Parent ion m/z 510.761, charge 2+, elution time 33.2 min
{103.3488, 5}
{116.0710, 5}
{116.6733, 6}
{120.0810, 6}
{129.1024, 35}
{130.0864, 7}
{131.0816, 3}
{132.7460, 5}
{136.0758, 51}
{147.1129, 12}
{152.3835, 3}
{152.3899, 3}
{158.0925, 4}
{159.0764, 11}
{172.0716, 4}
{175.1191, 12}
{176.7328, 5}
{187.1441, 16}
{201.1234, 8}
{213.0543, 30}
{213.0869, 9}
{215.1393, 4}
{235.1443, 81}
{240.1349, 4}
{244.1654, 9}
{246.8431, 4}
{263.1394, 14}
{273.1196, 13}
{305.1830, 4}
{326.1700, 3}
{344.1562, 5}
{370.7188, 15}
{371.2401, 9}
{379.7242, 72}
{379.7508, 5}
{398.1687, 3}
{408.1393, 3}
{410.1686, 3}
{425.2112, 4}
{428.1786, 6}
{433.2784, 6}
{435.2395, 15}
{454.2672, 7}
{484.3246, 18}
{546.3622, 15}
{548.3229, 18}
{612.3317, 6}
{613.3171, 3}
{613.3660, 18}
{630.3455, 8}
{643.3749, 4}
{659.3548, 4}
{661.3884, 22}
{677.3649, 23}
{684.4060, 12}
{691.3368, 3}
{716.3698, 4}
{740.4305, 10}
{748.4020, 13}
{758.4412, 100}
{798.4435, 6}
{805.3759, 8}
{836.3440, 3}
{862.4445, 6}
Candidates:
1. TGNAEIIM(ox)R, 99%
Elemental formula: C41H73N13O15S
From protein: Collagen alpha-2(VI) chain (Col6a2, A0A2B4RQ72)
Observed mass: 1019.507 Da
Stretches of unproven order: T1-G2, I7-M8
Explained peaks: 131.0816 [a2], 158.0925 [y1-NH3], 159.0764 [b2], 175.1191 [y1], 273.1196 [b3], 344.1562 [b4], 371.2401 [y3-CH4SO], 435.2395 [y3], 484.3246 [y4-CH4SO], 548.3229 [y4], 613.3660 [y5-CH4SO], 659.3548 [y5-H2O], 677.3649 [y5], 684.4060 [y6-CH4SO], 748.4020 [y6], 798.4435 [y7-CH4SO], 862.4445 [y7]

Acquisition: The material is from Stylophora pistillata. Experimental condition: material: skeleton (cleaned skeletal powder); treatment: BS3 cross-linking; extract: EDTA-soluble skeletal organic matrix. Proteins were cut into peptides with trypsin. The peptides were measured on Q Exactive HF.